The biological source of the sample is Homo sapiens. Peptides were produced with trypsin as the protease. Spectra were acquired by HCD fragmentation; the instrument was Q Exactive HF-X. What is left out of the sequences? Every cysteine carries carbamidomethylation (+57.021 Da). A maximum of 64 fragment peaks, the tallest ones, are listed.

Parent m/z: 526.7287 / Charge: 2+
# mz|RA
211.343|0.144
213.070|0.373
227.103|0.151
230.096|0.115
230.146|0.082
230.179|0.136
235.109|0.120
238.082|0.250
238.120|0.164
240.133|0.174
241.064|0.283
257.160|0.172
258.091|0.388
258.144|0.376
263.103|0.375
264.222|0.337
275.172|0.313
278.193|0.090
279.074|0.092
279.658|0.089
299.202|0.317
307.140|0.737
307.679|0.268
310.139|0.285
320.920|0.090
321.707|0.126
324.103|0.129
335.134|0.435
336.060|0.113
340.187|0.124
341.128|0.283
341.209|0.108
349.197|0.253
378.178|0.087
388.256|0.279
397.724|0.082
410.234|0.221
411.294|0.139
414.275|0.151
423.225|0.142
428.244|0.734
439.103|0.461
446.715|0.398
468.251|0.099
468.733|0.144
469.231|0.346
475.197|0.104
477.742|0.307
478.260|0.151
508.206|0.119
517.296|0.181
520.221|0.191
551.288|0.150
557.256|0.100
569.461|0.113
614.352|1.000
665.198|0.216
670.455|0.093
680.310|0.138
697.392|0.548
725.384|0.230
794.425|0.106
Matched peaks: y2 = 275.172; y3 = 388.256; y4 = 517.296; y5 = 614.352; y5^2 = 307.679; y7^2 = 446.715; b2 = 258.091; b3 = 439.103; b5 = 665.198; y2-H2O = 257.160; y2-NH3 = 258.144; y6-H3PO4 = 697.392; y6-H3PO4^2 = 349.197; y7-H3PO4^2 = 397.724; b3-H3PO4 = 341.128; b6-H3PO4 = 680.310; a2 = 230.096; prec-H3PO4^2 = 477.742; int(PEI) = 340.187
Likeliest peptide: CPT(+79.97)PEIQK
ID confidence: 0.99
Other candidates: none in contention
Molecular formula: C41H70N11O17PS | Error: +1.8 ppm | Explained intensity: 41% | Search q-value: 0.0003 | From protein: Ubiquitin carboxyl-terminal hydrolase 8 (USP8, P40818) | Organism: Homo sapiens | Precursor neutral mass: 1051.443 Da